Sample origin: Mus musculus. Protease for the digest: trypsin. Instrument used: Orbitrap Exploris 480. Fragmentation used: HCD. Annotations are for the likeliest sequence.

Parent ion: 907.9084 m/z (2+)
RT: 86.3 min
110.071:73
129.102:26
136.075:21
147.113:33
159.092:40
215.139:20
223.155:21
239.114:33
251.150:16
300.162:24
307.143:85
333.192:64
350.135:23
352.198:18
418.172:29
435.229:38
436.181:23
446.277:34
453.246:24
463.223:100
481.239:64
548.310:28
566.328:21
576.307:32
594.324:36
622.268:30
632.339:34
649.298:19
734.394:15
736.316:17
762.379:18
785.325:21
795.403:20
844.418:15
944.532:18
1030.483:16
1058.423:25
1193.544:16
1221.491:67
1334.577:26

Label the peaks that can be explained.
mz,ion
147.113,y1 +K
307.143,y2 +C[Carbamidomethyl]
436.181,y3 +E
622.268,y4 +W
785.325,y5 +Y
1058.423,y8 +SGE
1221.491,y9 +Y
1334.577,y10 +I
736.316,y11(2+) +H
481.239,b4
594.324,b5 +I
844.418,b7 +YS
1030.483,b9 +GE
1193.544,b10 +Y
129.102,y1-18
418.172,y3-18
215.139,a2
453.246,a4
566.328,a5
223.155,internal HI-28
239.114,internal TH
251.150,internal HI
350.135,internal GEY
352.198,internal LTH
110.071,imm(H)
136.075,imm(Y)
159.092,imm(W)

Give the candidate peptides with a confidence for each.
1. ELTHIYSGEYWEC[Carbamidomethyl]K (confidence 99%)

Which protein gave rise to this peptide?
Oxysterol-binding protein 1 (Osbp, Q3B7Z2), residues 780 to 793.